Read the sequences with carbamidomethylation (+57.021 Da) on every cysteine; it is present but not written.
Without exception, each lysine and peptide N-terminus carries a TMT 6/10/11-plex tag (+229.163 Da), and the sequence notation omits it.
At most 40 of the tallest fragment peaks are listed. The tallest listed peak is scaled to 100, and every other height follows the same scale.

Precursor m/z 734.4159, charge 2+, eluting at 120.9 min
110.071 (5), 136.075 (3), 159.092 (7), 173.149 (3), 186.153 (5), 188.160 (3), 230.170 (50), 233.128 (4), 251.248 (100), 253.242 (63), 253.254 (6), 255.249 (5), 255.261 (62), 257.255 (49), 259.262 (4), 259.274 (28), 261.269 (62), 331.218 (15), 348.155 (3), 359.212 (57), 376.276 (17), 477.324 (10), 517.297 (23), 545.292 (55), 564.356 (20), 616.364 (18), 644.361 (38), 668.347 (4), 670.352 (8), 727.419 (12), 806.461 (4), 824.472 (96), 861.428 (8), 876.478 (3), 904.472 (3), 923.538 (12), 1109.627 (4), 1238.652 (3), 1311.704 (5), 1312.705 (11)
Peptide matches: {"EWVPYSTK": 0.99}
Modified residues: only the fixed ones; Formula: C64[13C]8H108N12[15N]2O18; Calculated mass: 1466.8175 Da; Precursor error: -0.2 ppm
Peaks accounted for:
110.071 5 unknown
136.075 3 immonium Y
159.092 7 immonium W
173.149 3 unknown
186.153 5 unknown
188.160 3 unknown
230.170 50 cleaved tag
233.128 4 unknown
251.248 100 unknown
253.242 63 unknown
253.254 6 unknown
255.249 5 unknown
255.261 62 unknown
257.255 49 unknown
259.262 4 unknown
259.274 28 unknown
261.269 62 unknown
331.218 15 a1
348.155 3 internal-PYS
359.212 57 b1
376.276 17 y1
477.324 10 y2
517.297 23 a2
545.292 55 b2
564.356 20 y3
616.364 18 a3
644.361 38 b3
668.347 4 unknown
670.352 8 unknown
727.419 12 y4
806.461 4 y5-H2O
824.472 96 y5
861.428 8 unknown
876.478 3 a5
904.472 3 b5
923.538 12 y6
1109.627 4 y7
1238.652 3 unknown
1311.704 5 unknown
1312.705 11 unknown

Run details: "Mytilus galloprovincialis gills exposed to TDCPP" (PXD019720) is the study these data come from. Sample origin: Mytilus galloprovincialis. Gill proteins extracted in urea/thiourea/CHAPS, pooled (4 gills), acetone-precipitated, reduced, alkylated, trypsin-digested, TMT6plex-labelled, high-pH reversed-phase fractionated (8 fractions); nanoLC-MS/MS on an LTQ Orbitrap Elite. Experimental condition: run type: fraction series; material: gills; mixed conditions: control, solvent control (acetone) and TDCPP 10 µg/L at 7 and 28 days; extract: high pH reversed-phase peptide fraction; fraction: fraction 5. The enzyme used for digestion was trypsin. Recorded on LTQ Orbitrap Elite.